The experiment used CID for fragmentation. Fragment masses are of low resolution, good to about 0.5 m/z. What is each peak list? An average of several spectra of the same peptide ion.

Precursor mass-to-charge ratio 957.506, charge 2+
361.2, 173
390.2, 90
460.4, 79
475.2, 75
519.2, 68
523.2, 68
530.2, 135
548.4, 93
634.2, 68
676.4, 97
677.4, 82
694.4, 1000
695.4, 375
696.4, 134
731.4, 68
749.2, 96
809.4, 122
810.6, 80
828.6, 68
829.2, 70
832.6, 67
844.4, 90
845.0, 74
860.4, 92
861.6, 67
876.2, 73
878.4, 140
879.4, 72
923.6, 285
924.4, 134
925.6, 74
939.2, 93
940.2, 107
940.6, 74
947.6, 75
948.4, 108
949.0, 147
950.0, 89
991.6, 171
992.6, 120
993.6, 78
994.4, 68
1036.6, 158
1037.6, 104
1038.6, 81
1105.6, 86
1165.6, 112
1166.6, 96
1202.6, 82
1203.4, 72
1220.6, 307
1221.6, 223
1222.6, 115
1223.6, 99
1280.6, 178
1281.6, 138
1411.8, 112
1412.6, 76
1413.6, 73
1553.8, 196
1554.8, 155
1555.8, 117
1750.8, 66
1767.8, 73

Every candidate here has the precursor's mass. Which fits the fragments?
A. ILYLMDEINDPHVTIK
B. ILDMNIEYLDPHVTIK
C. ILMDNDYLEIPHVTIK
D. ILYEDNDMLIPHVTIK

ILYLMDEINDPHVTIK, labeled A. The counts of b and y ions that match are 20 for A, 11 for B, 7 for C and 13 for D.

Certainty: 0.99
Peak labels:
m/z 361.2: y3
m/z 390.2: b3
m/z 460.4: y4
m/z 475.2: a4
m/z 676.4: y6-18
m/z 694.4: y6
m/z 695.4: y6 M+1
m/z 731.4: b6-18
m/z 809.4: y7
m/z 810.6: y7 M+1
m/z 844.4: y14^2
m/z 860.4: b7-18
m/z 878.4: b7
m/z 879.4: b7 M+1
m/z 923.6: y8
m/z 924.4: y8 M+1
m/z 948.4: precursor-18^2
m/z 991.6: b8
m/z 992.6: b8 M+1
m/z 1036.6: y9
m/z 1037.6: y9 M+1
m/z 1105.6: b9
m/z 1165.6: y10
m/z 1166.6: y10 M+1
m/z 1202.6: b10-18
m/z 1203.4: b10-18 M+1
m/z 1220.6: b10
m/z 1221.6: b10 M+1
m/z 1280.6: y11
m/z 1281.6: y11 M+1
m/z 1411.8: y12
m/z 1553.8: b13
m/z 1554.8: b13 M+1
m/z 1750.8: b15-17
m/z 1767.8: b15